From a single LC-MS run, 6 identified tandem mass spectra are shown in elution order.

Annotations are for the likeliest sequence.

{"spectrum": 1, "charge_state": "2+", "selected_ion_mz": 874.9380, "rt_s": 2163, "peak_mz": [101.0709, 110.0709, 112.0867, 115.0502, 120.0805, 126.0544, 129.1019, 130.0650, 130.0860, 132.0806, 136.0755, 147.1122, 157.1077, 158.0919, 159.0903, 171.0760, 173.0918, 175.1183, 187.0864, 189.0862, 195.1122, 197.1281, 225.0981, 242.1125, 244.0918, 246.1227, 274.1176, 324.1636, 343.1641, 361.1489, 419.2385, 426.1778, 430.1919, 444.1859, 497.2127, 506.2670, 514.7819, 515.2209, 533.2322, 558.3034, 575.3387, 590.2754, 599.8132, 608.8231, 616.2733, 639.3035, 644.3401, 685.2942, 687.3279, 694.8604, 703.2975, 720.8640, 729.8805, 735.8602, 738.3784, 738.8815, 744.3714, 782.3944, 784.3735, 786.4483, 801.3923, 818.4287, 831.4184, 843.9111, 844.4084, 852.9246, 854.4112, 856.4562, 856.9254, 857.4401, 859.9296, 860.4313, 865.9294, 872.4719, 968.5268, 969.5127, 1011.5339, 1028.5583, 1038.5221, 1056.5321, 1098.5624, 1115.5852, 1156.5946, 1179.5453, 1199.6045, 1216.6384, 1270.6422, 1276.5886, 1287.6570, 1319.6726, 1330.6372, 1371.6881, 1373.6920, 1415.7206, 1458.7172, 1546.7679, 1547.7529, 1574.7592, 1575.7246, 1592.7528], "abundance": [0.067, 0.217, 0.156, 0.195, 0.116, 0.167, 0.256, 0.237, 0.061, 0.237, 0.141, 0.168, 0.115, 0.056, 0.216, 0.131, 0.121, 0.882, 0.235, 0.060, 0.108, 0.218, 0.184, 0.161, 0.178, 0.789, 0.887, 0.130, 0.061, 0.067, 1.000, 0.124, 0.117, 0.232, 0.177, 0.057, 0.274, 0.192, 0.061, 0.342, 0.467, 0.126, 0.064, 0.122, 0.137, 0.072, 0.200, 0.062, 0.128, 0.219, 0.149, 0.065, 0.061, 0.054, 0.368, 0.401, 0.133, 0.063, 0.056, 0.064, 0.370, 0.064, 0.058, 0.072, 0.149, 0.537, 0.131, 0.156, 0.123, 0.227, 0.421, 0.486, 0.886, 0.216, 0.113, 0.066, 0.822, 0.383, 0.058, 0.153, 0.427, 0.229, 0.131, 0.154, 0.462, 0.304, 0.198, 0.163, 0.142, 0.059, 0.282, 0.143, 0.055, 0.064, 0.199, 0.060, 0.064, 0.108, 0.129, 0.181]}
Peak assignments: 175.1183 = y1 +R; 419.2385 = y3 +PF; 575.3387 = y4 +R; 818.4287 = y7 +GGE; 1028.5583 = y9 +PL; 514.7819 = y9(2+); 1115.5852 = y10 +S; 558.3034 = y10(2+); 1216.6384 = y11 +T; 608.8231 = y11(2+); 644.3401 = y12(2+) +A; 694.8604 = y13(2+) +T; 738.3784 = y14(2+) +S; 831.4184 = y15(2+) +W; 274.1176 = b2 +SW; 361.1489 = b3 +S; 533.2322 = b5 +TA; 1330.6372 = b13; 1574.7592 = b15 +PF; 157.1077 = y1-18; 158.0919 = y1-17; 744.3714 = y6-17; 801.3923 = y7-17; 1011.5339 = y9-17; 506.2670 = y9-17(2+); 1098.5624 = y10-17; 1199.6045 = y11-17; 599.8132 = y11-18(2+); 1270.6422 = y12-17; 1371.6881 = y13-17; 1458.7172 = y14-17; 444.1859 = b4-18; 515.2209 = b5-18; 616.2733 = b6-18; 703.2975 = b7-18; 246.1227 = a2; 1546.7679 = a15; 865.9294 = precursor-18(2+); 115.0502 = internal GG; 171.0760 = internal ST-18; 173.0918 = internal TA; 189.0862 = internal ST; 244.0918 = internal GGE; 112.0867 = imm. R-17; 120.0805 = imm. F; 159.0903 = imm. W; 738.8815 = y14(2+)+i
Best match: SWSTATSPLGGERPFR, 99%
Calculated mass: 1747.8642 Da; Precursor error: -1.6 ppm; Bond coverage: 11 of 15; Taxon: Homo sapiens

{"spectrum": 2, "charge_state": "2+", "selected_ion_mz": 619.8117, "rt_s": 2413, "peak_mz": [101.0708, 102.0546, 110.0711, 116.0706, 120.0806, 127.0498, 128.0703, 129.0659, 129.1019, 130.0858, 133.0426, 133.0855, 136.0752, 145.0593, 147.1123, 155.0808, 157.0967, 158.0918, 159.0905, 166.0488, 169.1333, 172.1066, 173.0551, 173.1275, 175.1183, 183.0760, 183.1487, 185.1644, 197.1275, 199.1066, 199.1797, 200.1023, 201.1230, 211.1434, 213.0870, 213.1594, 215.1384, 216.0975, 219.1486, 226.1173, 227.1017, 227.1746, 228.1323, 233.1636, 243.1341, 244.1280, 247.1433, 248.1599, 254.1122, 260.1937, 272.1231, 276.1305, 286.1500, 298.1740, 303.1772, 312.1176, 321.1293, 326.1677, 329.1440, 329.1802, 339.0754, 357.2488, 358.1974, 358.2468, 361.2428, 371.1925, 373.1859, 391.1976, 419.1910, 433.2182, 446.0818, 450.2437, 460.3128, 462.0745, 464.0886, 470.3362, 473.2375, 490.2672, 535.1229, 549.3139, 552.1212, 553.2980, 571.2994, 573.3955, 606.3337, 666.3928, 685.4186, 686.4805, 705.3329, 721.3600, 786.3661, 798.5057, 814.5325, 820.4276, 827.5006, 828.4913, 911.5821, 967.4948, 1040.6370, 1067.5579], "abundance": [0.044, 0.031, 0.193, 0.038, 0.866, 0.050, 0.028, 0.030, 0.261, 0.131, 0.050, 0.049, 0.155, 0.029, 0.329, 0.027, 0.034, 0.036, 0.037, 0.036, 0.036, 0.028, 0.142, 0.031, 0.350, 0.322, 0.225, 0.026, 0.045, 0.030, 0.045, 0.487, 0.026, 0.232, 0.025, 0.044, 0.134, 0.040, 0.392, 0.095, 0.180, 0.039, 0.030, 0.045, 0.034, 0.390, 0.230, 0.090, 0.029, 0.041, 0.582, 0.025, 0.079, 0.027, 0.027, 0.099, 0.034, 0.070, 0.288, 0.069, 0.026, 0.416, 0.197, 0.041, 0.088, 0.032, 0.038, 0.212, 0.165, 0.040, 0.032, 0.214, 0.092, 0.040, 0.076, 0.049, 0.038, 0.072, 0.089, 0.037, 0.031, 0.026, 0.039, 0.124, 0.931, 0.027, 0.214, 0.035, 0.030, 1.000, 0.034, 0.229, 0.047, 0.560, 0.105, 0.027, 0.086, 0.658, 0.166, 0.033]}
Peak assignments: 175.1183 = y1 +R; 303.1772 = y2 +Q; 450.2437 = y3 +F; 549.3139 = y4 +V; 606.3337 = y5 +G; 721.3600 = y6 +D; 820.4276 = y7 +V; 967.4948 = y8 +F; 173.0551 = b2 +N[Deamidated]G; 272.1231 = b3 +V; 419.1910 = b4 +F; 158.0918 = y1-17; 286.1500 = y2-17; 433.2182 = y3-17; 254.1122 = b3-18; 145.0593 = a2; 244.1280 = a3; 391.1976 = a4; 129.1019 = internal GV-28; 157.0967 = internal GV; 219.1486 = internal VF-28; 247.1433 = internal VF; 371.1925 = internal VDGV; 101.0708 = imm. Q; 120.0806 = imm. F
Best match: N[Deamidated]GVFVDGVFQR, 99%
Calculated mass: 1237.6091 Da; Precursor error: -0.2 ppm; Bond coverage: 9 of 10; Taxon: Homo sapiens
Further peaks fit a co-eluting peptide: AQEILSQLPIK, charge 2, m/z 620.37; its peaks: 147.1123 = y1; 200.1023 = b2; 260.1937 = y2; 329.1440 = b3; 357.2488 = y3; 685.4186 = y6; 798.5057 = y7; 1040.6370 = y9

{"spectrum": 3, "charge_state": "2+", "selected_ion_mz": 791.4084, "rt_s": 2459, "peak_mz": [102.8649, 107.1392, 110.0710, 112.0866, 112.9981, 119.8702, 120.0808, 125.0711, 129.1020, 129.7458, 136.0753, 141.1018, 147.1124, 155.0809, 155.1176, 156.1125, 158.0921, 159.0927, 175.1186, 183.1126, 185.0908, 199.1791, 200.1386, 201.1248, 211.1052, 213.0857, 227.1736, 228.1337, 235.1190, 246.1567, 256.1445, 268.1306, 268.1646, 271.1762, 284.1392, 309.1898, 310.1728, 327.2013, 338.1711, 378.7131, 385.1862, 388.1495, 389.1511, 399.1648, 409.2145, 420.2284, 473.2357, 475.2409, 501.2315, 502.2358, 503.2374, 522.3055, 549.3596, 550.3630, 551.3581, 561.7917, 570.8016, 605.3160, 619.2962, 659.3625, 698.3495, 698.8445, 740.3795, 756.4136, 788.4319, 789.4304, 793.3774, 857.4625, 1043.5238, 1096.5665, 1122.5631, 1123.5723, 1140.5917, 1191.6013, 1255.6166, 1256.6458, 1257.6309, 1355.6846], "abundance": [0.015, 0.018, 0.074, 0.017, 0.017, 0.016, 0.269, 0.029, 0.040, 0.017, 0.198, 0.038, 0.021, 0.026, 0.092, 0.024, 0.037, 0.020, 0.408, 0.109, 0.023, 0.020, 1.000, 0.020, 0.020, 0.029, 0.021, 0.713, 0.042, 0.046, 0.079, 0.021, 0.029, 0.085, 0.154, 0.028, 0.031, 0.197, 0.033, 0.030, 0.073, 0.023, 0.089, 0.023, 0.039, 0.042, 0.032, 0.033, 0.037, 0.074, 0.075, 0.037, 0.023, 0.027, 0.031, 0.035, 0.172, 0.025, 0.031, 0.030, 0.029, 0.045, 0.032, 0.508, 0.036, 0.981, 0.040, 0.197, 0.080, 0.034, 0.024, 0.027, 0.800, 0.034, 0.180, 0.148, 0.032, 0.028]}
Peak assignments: 175.1186 = y1 +R; 246.1567 = y2 +A; 409.2145 = y3 +Y; 522.3055 = y4 +L; 659.3625 = y5 +H; 756.4136 = y6 +P; 378.7131 = y6(2+); 857.4625 = y7 +T; 1140.5917 = y9 +PW; 570.8016 = y9(2+); 1255.6166 = y10 +D; 228.1337 = b2 +NL; 327.2013 = b3 +V; 158.0921 = y1-17; 420.2284 = y7-18(2+); 1123.5723 = y9-17; 561.7917 = y9-18(2+); 211.1052 = b2-17; 309.1898 = b3-18; 310.1728 = b3-17; 200.1386 = a2; 185.0908 = internal DP-28; 213.0857 = internal DP; 235.1190 = internal PH; 256.1445 = internal PW-28; 284.1392 = internal PW; 385.1862 = internal PWT; 399.1648 = internal DPW; 619.2962 = internal PWTPH; 110.0710 = imm. H; 112.0866 = imm. R-17; 136.0753 = imm. Y; 159.0927 = imm. W
Best match: NLVDPWTPHLYAR, 99%
Calculated mass: 1580.8100 Da; Precursor error: -4.9 ppm; Bond coverage: 10 of 12; Taxon: Homo sapiens

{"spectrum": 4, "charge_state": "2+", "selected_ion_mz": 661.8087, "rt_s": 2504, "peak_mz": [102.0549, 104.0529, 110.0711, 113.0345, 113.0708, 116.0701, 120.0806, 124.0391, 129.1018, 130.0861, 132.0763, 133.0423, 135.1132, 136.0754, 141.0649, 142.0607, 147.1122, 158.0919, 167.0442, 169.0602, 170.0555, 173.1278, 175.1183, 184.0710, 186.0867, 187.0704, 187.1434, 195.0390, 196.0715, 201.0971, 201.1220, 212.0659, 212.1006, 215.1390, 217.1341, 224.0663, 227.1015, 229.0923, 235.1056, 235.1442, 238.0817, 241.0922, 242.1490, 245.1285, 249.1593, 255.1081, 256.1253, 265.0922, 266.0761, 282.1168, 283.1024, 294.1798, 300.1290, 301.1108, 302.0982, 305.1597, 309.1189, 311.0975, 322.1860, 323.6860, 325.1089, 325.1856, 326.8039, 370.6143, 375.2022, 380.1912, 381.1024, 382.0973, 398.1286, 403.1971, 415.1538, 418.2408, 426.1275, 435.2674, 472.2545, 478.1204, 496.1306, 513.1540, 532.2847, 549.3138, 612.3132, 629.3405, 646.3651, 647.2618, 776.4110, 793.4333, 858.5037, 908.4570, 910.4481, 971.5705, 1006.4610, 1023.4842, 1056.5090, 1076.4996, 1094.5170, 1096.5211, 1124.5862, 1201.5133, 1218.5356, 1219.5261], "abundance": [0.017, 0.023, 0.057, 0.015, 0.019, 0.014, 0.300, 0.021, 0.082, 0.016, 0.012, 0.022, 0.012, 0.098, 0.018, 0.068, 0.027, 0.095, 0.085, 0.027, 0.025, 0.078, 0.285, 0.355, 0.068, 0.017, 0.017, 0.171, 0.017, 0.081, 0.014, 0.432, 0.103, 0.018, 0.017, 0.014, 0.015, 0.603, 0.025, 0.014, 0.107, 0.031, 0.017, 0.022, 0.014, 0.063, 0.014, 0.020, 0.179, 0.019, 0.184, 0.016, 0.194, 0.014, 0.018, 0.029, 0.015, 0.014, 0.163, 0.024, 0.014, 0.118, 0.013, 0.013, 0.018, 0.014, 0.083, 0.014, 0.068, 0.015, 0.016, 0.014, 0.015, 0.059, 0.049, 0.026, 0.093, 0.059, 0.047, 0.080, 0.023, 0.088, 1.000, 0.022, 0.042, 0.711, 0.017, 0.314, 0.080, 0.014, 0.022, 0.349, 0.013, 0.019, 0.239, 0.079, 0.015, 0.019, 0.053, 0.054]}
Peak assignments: 175.1183 = y1 +R; 322.1860 = y2 +F; 435.2674 = y3 +L; 549.3138 = y4 +N; 646.3651 = y5 +P; 323.6860 = y5(2+); 793.4333 = y6 +F; 908.4570 = y7 +D; 1023.4842 = y8 +D; 1094.5170 = y9 +A; 229.0923 = b2 +NN; 300.1290 = b3 +A; 415.1538 = b4 +D; 158.0919 = y1-17; 305.1597 = y2-17; 418.2408 = y3-17; 532.2847 = y4-17; 629.3405 = y5-17; 776.4110 = y6-17; 1006.4610 = y8-17; 212.0659 = b2-17; 282.1168 = b3-18; 283.1024 = b3-17; 398.1286 = b4-17; 513.1540 = b5-17; 201.0971 = a2; 186.0867 = internal NA; 187.0704 = internal AD; 212.1006 = internal PN; 217.1341 = internal FP-28; 245.1285 = internal FP; 301.1108 = internal NAD; 302.0982 = internal ADD; 325.1856 = internal PNL; 375.2022 = internal NLF; 472.2545 = internal FPNL; 120.0806 = imm. F
Best match: NNADDFPNLFR, 99%
Calculated mass: 1321.6051 Da; Precursor error: -1.7 ppm; Bond coverage: 9 of 10; Taxon: Homo sapiens

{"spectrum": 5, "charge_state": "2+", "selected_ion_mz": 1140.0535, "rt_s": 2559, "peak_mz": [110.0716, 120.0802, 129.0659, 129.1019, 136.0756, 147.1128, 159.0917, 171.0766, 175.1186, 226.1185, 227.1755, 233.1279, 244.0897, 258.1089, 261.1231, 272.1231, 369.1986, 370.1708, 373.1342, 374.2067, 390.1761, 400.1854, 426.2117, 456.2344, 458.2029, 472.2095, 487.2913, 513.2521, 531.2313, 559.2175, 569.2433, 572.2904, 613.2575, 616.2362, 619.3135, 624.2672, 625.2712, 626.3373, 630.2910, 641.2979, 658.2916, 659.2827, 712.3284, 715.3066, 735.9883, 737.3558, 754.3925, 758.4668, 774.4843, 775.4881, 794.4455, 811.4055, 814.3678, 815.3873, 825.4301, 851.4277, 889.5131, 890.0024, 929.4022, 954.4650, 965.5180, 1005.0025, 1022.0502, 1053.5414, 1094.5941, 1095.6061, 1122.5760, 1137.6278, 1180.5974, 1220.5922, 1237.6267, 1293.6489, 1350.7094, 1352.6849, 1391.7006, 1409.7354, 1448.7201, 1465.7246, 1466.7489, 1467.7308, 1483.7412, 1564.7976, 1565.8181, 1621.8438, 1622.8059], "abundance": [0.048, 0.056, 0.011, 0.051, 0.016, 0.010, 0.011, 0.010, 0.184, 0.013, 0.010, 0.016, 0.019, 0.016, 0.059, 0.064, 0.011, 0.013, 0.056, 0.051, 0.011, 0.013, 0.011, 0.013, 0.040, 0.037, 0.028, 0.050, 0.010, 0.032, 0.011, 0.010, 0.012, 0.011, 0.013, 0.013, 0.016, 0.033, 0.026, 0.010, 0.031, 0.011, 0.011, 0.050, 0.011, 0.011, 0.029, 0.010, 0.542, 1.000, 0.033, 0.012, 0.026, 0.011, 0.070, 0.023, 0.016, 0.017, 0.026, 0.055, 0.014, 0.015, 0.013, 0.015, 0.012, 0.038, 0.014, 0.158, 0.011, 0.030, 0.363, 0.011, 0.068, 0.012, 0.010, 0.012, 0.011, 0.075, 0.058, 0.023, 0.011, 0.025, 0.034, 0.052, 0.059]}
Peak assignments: 369.1986 = y3 +HRG; 456.2344 = y4 +S; 513.2521 = y5 +G; 626.3373 = y6 +L; 754.3925 = y7 +Q; 825.4301 = y8 +A; 954.4650 = y9 +E; 1053.5414 = y10 +V; 1237.6267 = y12 +PS; 619.3135 = y12(2+); 1350.7094 = y13 +L; 1465.7246 = y14 +D; 1564.7976 = y15 +V; 1621.8438 = y16 +G; 811.4055 = y16(2+); 272.1231 = b3 +VDG; 472.2095 = b5 +AE; 658.2916 = b6 +W; 715.3066 = b7 +G; 814.3678 = b8 +V; 929.4022 = b9 +D; 737.3558 = y7-17; 1122.5760 = y11-18; 1220.5922 = y12-17; 1448.7201 = y14-17; 630.2910 = a6; 258.1089 = internal GAE; 373.1342 = internal DGAE; 458.2029 = internal WGVD; 110.0716 = imm. H; 159.0917 = imm. W
Best match: VDGAEWGVDLPSVEAQLGSHRG, 99%
Calculated mass: 2278.0978 Da; Precursor error: -2.4 ppm; Bond coverage: 15 of 21; Taxon: Homo sapiens

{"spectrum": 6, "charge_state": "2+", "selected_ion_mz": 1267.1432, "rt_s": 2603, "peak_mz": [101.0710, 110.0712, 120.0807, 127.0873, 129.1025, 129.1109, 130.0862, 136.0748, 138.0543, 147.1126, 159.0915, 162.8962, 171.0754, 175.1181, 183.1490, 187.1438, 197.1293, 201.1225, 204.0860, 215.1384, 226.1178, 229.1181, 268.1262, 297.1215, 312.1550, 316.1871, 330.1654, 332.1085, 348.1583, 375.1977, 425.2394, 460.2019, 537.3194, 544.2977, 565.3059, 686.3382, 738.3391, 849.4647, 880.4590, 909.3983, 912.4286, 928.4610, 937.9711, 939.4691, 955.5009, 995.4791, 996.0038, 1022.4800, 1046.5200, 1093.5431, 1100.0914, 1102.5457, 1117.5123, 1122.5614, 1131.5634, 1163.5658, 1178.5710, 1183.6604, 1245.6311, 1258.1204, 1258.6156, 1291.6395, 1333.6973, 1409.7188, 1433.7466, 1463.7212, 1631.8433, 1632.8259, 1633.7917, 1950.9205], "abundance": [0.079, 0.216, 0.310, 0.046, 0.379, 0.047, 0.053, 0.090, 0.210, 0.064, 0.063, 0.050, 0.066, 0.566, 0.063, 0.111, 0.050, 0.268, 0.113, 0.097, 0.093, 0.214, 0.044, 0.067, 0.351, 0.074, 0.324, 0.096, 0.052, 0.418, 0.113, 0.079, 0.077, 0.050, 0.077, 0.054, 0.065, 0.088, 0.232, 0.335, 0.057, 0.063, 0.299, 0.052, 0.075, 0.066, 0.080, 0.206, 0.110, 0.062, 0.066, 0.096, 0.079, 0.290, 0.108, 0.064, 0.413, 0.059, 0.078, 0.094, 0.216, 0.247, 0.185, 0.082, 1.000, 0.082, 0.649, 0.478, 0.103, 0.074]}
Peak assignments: 175.1181 = y1 +R; 375.1977 = y3 +AE; 738.3391 = y6 +FTD; 909.3983 = y8 +GN; 1022.4800 = y9 +I; 1178.5710 = y11 +GV; 1291.6395 = y12 +I; 1463.7212 = y14 +TA; 1631.8433 = y16 +PA; 880.4590 = y17(2+) +K; 937.9711 = y18(2+) +D; 995.4791 = y19(2+) +N[Deamidated]; 1102.5457 = y21(2+) +LT; 229.1181 = b2 +DI; 330.1654 = b3 +T; 544.2977 = b5 +LT; 1093.5431 = y21-18(2+); 312.1550 = b3-18; 425.2394 = b4-18; 201.1225 = a2; 1258.1204 = precursor-18(2+); 1258.6156 = precursor-17(2+); 187.1438 = internal IT-28; 215.1384 = internal IT; 332.1085 = internal TN[Deamidated]D; 460.2019 = internal TN[Deamidated]DK; 120.0807 = imm. F; 129.1109 = imm. R
Best match: DITLTN[Deamidated]DKPATAIGVIGNFTDAER, 98%
Calculated mass: 2532.2708 Da; Precursor error: +0.4 ppm; Bond coverage: 14 of 23; Taxon: Homo sapiens

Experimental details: Sample source (organism): Homo sapiens. Experimental condition: run type: fraction series; strain: HCCLM3; material: cells; health: hepatocellular carcinoma; method: Q Exactive, data-dependent LC-MS/MS. Frag. method: HCD.